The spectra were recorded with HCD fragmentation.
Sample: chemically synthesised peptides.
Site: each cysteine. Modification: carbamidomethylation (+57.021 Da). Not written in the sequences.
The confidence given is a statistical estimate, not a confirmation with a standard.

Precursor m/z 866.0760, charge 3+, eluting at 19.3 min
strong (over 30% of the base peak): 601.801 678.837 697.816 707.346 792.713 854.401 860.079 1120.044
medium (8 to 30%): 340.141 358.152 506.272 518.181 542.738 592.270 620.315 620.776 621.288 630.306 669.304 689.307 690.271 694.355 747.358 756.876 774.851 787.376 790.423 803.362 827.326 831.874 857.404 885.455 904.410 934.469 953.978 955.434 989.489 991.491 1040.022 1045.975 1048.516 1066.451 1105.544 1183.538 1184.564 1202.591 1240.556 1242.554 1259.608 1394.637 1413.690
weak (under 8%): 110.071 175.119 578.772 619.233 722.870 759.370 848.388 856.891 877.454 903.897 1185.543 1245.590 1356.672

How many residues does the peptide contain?
Peptide length = 26 residues.

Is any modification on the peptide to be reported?
No, none to report.

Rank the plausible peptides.
- GYHCTAHKEVGPGPGGGGSGINPAYR (prob. 0.99)

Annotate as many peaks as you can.
175.119 y1, 506.272 y4, 620.315 y5, 790.423 y7, 877.454 y8, 934.469 y9, 991.491 y10, 1048.516 y11, 1105.544 y12, 1202.591 y13, 601.801 y13²⁺, 1259.608 y14, 630.306 y14²⁺, 1356.672 y15, 678.837 y15²⁺, 1413.690 y16, 707.346 y16²⁺, 756.876 y17²⁺, 885.455 y19²⁺, 953.978 y20²⁺, 989.489 y21²⁺, 1040.022 y22²⁺, 1120.044 y23²⁺, 792.713 y24³⁺, 358.152 b3, 518.181 b4, 619.233 b5, 690.271 b6, 827.326 b7, 955.434 b8, 542.738 b9²⁺, 1183.538 b10, 592.270 b10²⁺, 1240.556 b11, 620.776 b11²⁺, 669.304 b12²⁺, 1394.637 b13, 697.816 b13²⁺, 774.851 b15²⁺, 803.362 b16²⁺, 831.874 b17²⁺, 903.897 b19²⁺, 1045.975 b22²⁺, 1184.564 y13-H2O, 1185.543 y13-NH3, 340.141 b3-H2O, 1066.451 b9-H2O, 689.307 b13-NH3²⁺, 860.079 precursor-H2O³⁺, 110.071 H immonium